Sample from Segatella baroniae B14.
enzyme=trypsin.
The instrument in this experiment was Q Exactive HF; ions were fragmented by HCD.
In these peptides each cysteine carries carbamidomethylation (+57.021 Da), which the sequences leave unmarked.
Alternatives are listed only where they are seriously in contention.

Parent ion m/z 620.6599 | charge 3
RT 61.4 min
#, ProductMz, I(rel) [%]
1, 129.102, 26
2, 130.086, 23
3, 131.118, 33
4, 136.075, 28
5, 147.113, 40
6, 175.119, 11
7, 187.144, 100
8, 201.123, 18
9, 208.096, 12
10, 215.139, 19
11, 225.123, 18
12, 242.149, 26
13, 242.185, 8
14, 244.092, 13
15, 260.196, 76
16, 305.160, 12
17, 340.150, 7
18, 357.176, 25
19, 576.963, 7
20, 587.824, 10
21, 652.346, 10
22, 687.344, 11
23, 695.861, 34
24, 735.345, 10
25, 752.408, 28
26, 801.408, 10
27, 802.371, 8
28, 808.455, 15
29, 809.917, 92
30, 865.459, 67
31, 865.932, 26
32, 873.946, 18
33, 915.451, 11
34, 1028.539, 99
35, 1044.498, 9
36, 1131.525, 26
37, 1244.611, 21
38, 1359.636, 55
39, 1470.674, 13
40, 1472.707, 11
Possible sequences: {"LQDLSELDRLNSTDIK": "very strong"}
Elemental formula: C78H134N22O30 | Calculated mass: 1858.9636 Da | Mass error: -3.1 ppm | Share of listed intensity explained: 43% | Species: Segatella baroniae | Observed mass: 1858.958 Da | Residues the ladder does not order: L7-D14
Identified fragments: 809.917 y14++, 260.196 y2, 147.113 y1, 695.861 y12++, 752.408 y13++, 129.102 y1-H2O, 242.149 b2, 357.176 b3, 130.086 y1-NH3, 225.123 b2-NH3, 873.946 y15++, 687.344 y12-NH3++, 587.824 y10++, 801.408 y14-NH3++, 652.346 y11++, 242.185 y2-H2O, 340.150 b3-NH3